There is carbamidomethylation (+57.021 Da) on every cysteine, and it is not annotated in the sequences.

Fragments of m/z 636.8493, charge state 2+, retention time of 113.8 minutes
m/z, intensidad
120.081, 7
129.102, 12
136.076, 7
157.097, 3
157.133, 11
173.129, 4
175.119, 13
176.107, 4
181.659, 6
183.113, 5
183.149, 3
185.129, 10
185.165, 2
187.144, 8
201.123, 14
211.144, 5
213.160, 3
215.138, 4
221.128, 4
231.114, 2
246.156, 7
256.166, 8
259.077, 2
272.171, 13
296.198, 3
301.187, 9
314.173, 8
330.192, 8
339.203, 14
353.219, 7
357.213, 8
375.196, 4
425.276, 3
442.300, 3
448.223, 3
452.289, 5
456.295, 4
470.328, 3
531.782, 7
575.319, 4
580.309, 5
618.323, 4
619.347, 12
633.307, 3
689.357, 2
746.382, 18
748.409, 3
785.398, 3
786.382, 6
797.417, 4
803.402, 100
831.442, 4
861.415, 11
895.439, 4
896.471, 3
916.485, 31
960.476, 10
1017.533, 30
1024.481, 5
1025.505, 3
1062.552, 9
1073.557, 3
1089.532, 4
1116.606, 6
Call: GVVTLGGNTVEAR (99%)
PTMs: none; Theoretical neutral mass: 1271.6834 Da; Precursor mass error: +0.5 ppm; Cleavages seen: 10 of 12; From protein: Probable lipoprotein aminopeptidase LpqL (lpqL, P96264); Taxon: Mycobacterium tuberculosis; Observed mass: 1271.684 Da; Order taken from the database: G1-V2, T9-V10
Marked peaks: a2 = 129.102, b2 = 157.097, internal VT-CO = 173.129, y1 = 175.119, internal VT-H2O = 183.113, internal TL-CO = 187.144, internal VT = 201.123, internal TL = 215.138, y2 = 246.156, b3 = 256.166, b4-H2O = 339.203, b4 = 357.213, y3 = 375.196, b5-H2O = 452.289, y5 = 575.319, y6 = 689.357, y7 = 746.382, y8-H2O = 785.398, y8-NH3 = 786.382, y8 = 803.402, y9 = 916.485, y10 = 1017.533, y11 = 1116.606
Further peaks fit a co-eluting peptide: ALEVLDNAM[+15.9949]PGK, 2+, precursor 637.33. Ions: b2 = 185.129, y3 = 301.187, b3 = 314.173, y4 = 448.223, y6 = 633.307, y8 = 861.415, y9 = 960.476, y10 = 1089.532

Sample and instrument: Biological source: Mycobacterium tuberculosis H37Rv. Protease used: trypsin. The mass spectrometer was Orbitrap Eclipse.